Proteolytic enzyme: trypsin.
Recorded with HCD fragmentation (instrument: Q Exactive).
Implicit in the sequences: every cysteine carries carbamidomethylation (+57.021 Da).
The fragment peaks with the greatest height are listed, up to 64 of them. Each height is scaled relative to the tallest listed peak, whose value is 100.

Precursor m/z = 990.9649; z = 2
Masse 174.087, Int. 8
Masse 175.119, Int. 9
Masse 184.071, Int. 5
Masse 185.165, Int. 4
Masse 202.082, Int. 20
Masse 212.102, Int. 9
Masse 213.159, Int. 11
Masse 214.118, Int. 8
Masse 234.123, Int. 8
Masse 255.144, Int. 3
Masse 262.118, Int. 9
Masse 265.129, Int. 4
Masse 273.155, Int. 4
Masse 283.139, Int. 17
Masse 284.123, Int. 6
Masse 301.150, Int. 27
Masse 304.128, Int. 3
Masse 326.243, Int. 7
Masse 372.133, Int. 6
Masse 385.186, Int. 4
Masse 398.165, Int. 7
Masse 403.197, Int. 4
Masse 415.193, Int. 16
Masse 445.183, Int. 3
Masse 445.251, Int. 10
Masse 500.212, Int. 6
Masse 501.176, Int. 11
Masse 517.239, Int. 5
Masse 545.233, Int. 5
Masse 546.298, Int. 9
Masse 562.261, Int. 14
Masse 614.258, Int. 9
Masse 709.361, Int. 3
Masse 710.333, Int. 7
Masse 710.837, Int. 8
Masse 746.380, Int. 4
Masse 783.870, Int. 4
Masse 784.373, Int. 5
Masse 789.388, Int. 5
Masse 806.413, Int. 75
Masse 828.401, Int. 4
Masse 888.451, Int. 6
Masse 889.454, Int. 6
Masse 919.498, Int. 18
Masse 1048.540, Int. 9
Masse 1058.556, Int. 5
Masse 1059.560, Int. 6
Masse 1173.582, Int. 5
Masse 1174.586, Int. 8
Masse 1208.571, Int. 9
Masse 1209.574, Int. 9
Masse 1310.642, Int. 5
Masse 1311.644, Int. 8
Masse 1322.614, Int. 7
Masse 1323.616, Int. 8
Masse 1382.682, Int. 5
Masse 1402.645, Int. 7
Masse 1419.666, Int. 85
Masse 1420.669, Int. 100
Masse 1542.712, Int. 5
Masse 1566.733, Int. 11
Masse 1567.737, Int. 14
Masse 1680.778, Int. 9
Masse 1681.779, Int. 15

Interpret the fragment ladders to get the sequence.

The precursor at m/z 990.9649 with charge 2+ has a neutral mass of 1979.915 Da.

y ladder, read from the C-terminal end, beginning with water plus a proton (19.018):
y1 175.119: +156.101 = R
y? 445.251: +270.132 = a gap, perhaps N + R
y? 546.298: +101.047 = T
y? 709.361: +163.063 = Y
y? 806.413: +97.052 = P
y? 919.498: +113.085 = L/I
y? 1048.540: +129.042 = E
y? 1208.571: +160.031 = C(+57.02)
y? 1322.614: +114.043 = N
y? 1419.666: +97.052 = P
y? 1566.733: +147.067 = F
y? 1680.778: +114.045 = N
Last y -> MH+ (whole peptide): 300.14 = residues not identified by this step

The b series goes from the N-terminus, and its starting value is a proton (1.007):
b2 202.082: +201.075 = a gap, perhaps N + S
b3 301.150: +99.068 = V
b4 415.193: +114.043 = N
b5 562.261: +147.068 = F

Partial sequence: (201.075 Da)VNFPNCELPYT(270.132 Da)R. Mass does not tell L from I, so L stands for either.

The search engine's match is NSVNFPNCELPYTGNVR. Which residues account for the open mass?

Gap 201.075 -> NS (201.075)
Gap 270.132 -> GNV (270.133)
Whole peptide: calculated 1979.916 Da, measured 1979.915.

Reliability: 99%
Ions assigned:
y12 M+1	1420.67
y12	1419.67
y7	806.41
b3	301.15
b2	202.08
y8	919.50
b3-H2O	283.14
b4	415.19
y14 M+1	1681.78
y13 M+1	1567.74
b5	562.26
internal-PNCE	501.18
y13	1566.73
y4	445.25
y5	546.30
internal-PN	212.10
y1	175.12
internal-PNCEL	614.26
y10 M+1	1209.57
y10	1208.57
internal-NF	262.12
y9	1048.54
y14	1680.78
y12++ M+1	710.84
y11 M+1	1323.62
a2	174.09
internal-NF-CO	234.12
internal-VN	214.12
y11	1322.61
y12++	710.33
b4-NH3	398.17
y12-NH3	1402.65
internal-PNC	372.13
b3-NH3	284.12
internal-CELP	500.21
y13++ M+1	784.37
b2-H2O	184.07
y7-NH3	789.39
b5-NH3	545.23
a3	273.16
y13++	783.87
y6	709.36
Likely co-fragmented peptide: VLILCAHDAVAAAASAEAAR/2 at m/z 990.52, with b2 213.16, b3 326.24, y8 746.38, y10 888.45, y12 1058.56, y13 1173.58, y14 1310.64